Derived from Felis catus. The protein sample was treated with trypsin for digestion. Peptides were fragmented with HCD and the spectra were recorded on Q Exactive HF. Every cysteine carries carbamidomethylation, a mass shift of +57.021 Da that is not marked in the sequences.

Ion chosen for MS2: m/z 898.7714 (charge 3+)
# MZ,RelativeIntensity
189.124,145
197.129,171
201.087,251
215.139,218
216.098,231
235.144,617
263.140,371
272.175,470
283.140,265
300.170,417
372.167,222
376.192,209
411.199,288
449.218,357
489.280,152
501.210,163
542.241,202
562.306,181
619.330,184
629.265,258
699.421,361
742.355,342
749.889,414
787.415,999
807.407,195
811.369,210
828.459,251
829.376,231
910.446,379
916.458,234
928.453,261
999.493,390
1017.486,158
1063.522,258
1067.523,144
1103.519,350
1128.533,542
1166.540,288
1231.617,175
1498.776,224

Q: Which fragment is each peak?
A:
ion	m/z
y3 +SNR	376.192
y4 +L	489.280
y6 +PI	699.421
y7 +E	828.459
y9 +CD	1103.519
y10 +K	1231.617
y13 +GPL	1498.776
y13 2+	749.889
y14 2+ +N[Deamidated]	807.407
y17 2+ +YEQ	1017.486
b2 +YV	263.140
b3 +W	449.218
b4 +L	562.306
b8-H2O	1063.522
b13-H2O 2+	787.415
a2	235.144
internal-WL-CO	272.175
internal-WL	300.170

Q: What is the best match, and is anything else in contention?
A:
1) YVWLVYEQN[Deamidated]GPLKCDEPILSNR (confidence 0.98)

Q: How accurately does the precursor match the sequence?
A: Referenced to the computed m/z of 898.7793, the error is -8.7 ppm.

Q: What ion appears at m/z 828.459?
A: For m/z 828.459, the assignment is y7: the last 7 residues (EPILSNR), charge 1+.